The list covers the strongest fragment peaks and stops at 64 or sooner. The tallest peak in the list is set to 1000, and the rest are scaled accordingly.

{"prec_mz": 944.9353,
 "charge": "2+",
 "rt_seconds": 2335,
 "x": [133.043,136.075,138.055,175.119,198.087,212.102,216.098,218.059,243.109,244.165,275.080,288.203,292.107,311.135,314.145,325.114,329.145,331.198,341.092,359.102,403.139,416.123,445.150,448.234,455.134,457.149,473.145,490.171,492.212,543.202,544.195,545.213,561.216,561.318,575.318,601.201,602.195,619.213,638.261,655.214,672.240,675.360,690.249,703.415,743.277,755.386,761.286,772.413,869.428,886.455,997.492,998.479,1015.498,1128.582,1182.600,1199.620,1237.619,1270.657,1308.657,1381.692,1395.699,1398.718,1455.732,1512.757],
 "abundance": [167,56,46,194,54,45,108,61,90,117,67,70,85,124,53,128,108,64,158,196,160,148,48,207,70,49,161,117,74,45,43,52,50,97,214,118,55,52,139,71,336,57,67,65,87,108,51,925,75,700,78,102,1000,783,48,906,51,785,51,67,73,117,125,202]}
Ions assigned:
y8	1015.498
y6	772.413
y10	1199.620
y11	1270.657
y9	1128.582
y7	886.455
b7-H2O	672.240
y3	448.234
y14	1512.757
b3-H2O	359.102
y1	175.119
imm(C(cam))	133.043
b5-H2O	473.145
int C(cam)GGQ	403.139
b4-H2O	416.123
y13	1455.732
b6-H2O	601.201
y12	1398.718
y6-NH3	755.386
y8-NH3	998.479
y4	561.318
int GGQ	243.109
b8-H2O	743.277
y8-H2O	997.492
y7-NH3	869.428
y2	288.203
b7	690.249
y12-NH3	1381.692
int C(cam)GG	275.080
int C(cam)G	218.059
y5	675.360
int GGQA	314.145
b6	619.213
b8	761.286
y10-NH3	1182.600
int NP	212.102
Match: ESC(cam)GGQAAIENPNLC(cam)LR [99%]
Modified residues: carbamidomethylation on C3 and carbamidomethylation on C15 | Molecular formula: C75H125N25O28S2 | Calculated monoisotopic mass: 1887.8567 Da | Intensity explained: 79% | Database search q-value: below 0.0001 | Protein match: Uncharacterized protein (TMEM190, A0AC11E9G1) | Observed mass: 1887.856 Da | Residues whose order the peaks leave open: E1-C3

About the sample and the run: Sample origin: Ovis aries. The sample: strain: hair sheep. Digestion: trypsin. Instrument of acquisition: Q Exactive Plus.